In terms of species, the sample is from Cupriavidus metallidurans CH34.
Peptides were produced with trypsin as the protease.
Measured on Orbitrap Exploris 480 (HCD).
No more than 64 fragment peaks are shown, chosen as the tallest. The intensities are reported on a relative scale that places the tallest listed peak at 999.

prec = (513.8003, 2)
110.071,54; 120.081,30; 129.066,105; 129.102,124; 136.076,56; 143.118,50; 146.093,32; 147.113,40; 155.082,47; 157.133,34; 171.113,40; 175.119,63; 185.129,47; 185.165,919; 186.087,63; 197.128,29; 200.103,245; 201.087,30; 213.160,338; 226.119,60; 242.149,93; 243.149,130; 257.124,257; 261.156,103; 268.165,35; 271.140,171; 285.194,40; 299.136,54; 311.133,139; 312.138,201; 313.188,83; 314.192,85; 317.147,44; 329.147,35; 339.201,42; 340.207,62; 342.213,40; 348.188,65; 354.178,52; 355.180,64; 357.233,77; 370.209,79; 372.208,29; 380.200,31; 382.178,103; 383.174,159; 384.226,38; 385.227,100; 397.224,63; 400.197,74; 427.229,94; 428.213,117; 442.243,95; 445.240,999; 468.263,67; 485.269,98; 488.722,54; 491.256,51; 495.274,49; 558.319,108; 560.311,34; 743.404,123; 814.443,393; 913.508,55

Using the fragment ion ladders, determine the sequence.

For the precursor at m/z 513.8003 in charge state 2+, the neutral mass is 1025.586 Da.

Take water plus a proton (19.018) as the start and read the y series from the C-terminus:
y1 147.113: +128.095 = K
y2 261.156: +114.043 = N
y3 348.188: +87.032 = S
y4 445.240: +97.052 = P
y5 558.319: +113.079 = L/I
y7 743.404: +185.085 = a gap that could be A + N, or G + Q
y8 814.443: +71.039 = A
y9 913.508: +99.065 = V
Remaining mass between the last y ion and MH+: 113.09 = L/I

The steps fix LVA<185.085>LPSNK, where a mass stands for residues that they leave open. Each L may be isoleucine.

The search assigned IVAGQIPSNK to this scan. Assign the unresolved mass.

- GQ: calculated 185.080, observed 185.085
Calculated mass 1025.587 Da; observed 1025.586 Da.

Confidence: 99%
Labelled peaks: 147.113 y1, 261.156 y2, 348.188 y3, 445.240 y4, 558.319 y5, 743.404 y7, 372.208 y7^2, 814.443 y8, 913.508 y9, 213.160 b2, 129.102 y1-18, 427.229 y4-18, 428.213 y4-17, 185.165 a2, 129.066 int(AG), 143.118 int(VA-28), 171.113 int(VA), 186.087 int(GQ), 242.149 int(QI), 257.124 int(AGQ), 299.136 int(PSN), 339.201 int(QIP), 370.209 int(AGQI)